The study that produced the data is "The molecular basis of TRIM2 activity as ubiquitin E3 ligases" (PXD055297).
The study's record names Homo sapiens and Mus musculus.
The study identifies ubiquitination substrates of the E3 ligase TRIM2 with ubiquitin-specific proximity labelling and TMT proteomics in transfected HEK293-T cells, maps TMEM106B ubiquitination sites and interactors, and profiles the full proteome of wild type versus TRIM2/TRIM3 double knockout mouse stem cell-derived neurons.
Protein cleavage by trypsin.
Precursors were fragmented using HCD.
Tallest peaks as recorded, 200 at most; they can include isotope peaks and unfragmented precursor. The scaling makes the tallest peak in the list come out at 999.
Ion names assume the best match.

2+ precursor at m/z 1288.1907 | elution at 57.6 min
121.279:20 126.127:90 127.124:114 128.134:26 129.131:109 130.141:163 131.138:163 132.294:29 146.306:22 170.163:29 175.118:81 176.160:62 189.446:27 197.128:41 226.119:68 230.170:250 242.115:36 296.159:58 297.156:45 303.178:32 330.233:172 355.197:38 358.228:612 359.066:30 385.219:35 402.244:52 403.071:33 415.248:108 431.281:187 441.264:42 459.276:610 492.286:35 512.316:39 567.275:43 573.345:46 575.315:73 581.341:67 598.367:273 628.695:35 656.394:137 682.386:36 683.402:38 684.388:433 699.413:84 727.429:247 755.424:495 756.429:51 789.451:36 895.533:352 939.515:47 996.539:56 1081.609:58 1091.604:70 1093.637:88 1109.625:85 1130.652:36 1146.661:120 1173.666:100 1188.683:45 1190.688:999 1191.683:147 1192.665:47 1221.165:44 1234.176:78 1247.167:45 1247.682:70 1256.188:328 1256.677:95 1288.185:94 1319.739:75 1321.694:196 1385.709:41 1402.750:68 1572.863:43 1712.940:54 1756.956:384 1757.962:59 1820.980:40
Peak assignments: 175.118 [y_1 +R] | 303.178 [y_2 +Q] | 402.244 [y_3 +V] | 598.367 [y_5 +PV] | 699.413 [y_6 +T] | 895.533 [y_8 +PV] | 1093.637 [y_10 +PT] | 1190.688 [y_11 +P] | 1319.739 [y_12 +E] | 1820.980 [y_17] | 358.228 [b_1 +[+229.1629]-Q] | 459.276 [b_2 +T] | 684.388 [b_4 +PQ] | 755.424 [b_5 +A] | 939.515 [b_7 +PS] | 996.539 [b_8 +G] | 1109.625 [b_9 +L] | 1385.709 [b_11 +M[+15.9949]E] | 385.219 [y_3-NH3] | 581.341 [y_5-NH3] | 682.386 [y_6-NH3] | 1173.666 [y_11-NH3] | 1756.956 [y_17-CH4SO] | 441.264 [b_2-H2O] | 1091.604 [b_9-H2O] | 1321.694 [b_11-CH4SO] | 330.233 [a_1] | 431.281 [a_2] | 656.394 [a_4] | 727.429 [a_5] | 1256.188 [precursor-CH4SO^2] | 1288.185 [precursor^2] | 197.128 [PV internal] | 226.119 [PQ internal] | 242.115 [PSG internal] | 296.159 [PPT internal] | 297.156 [PQA internal] | 355.197 [PSGL internal] | 230.170 [tag ion] | 126.127 [reporter ion] | 127.124 [reporter ion] | 128.134 [reporter ion] | 129.131 [reporter ion] | 130.141 [reporter ion] | 131.138 [reporter ion] | 756.429 [b_5 M+1] | 1191.683 [y_11 M+1] | 1757.962 [y_17-CH4SO M+1]
Peptide call: [+229.1629]-QTPQAPSGLM[+15.9949]EPPTPVTPVVQR (high)
Mods: a TMT 6/10/11-plex tag on the N-terminus and oxidation on M10 | Calculated monoisotopic mass: 2574.3679 Da | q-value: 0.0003 | Taxon: Mus musculus | Neutral mass: 2574.367 Da | Order taken from the database: P3-Q4, P6-S7, P13-T14, P15-V16, P18-V19